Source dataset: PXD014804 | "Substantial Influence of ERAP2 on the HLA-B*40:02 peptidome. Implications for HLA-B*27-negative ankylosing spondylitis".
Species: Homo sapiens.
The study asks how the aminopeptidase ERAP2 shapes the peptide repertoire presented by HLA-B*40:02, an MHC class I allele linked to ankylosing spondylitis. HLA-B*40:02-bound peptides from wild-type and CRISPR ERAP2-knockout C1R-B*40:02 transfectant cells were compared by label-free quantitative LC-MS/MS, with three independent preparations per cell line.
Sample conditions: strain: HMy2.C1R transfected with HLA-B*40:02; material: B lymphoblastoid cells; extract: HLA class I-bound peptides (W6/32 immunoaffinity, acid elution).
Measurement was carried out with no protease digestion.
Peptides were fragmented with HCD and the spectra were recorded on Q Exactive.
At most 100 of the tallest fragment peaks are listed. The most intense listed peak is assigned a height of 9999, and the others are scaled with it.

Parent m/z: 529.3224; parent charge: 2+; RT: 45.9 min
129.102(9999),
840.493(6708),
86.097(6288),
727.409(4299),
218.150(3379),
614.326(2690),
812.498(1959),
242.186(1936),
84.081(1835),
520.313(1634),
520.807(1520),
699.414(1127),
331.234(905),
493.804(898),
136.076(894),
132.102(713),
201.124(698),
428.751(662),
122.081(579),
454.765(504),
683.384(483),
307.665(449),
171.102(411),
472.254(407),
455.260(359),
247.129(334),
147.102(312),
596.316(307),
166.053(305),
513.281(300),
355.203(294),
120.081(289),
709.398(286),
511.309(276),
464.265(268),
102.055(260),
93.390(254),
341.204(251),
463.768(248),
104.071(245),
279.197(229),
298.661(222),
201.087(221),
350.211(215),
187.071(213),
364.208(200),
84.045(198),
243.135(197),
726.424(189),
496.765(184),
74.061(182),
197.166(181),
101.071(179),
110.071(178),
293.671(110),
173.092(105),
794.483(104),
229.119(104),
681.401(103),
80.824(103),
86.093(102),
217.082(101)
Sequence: REINTILKA
Estimated probability: 90%
Modified residues: none
Molecular formula: C46H84N14O14
Calculated monoisotopic mass: 1056.6291 Da
Error: +1.0 ppm
Explained intensity: 64%
Order taken from the database: R1-N4, K8-A9
What each peak is: 218.15 y2, 331.23 y3, 513.28 b4, 614.33 b5, 307.67 b5(2+), 727.41 b6, 364.21 b6(2+), 840.49 b7, 201.12 y2-17, 596.32 b5-18, 298.66 b5-18(2+), 709.40 b6-18, 355.20 b6-18(2+), 699.41 a6, 812.50 a7, 520.31 precursor-18(2+), 520.81 precursor-17(2+), 242.19 int. LK, 243.14 int. EI, 74.06 imm. T, 84.05 imm. E-18, 84.08 imm. K-17, 86.10 imm. L/I, 102.06 imm. E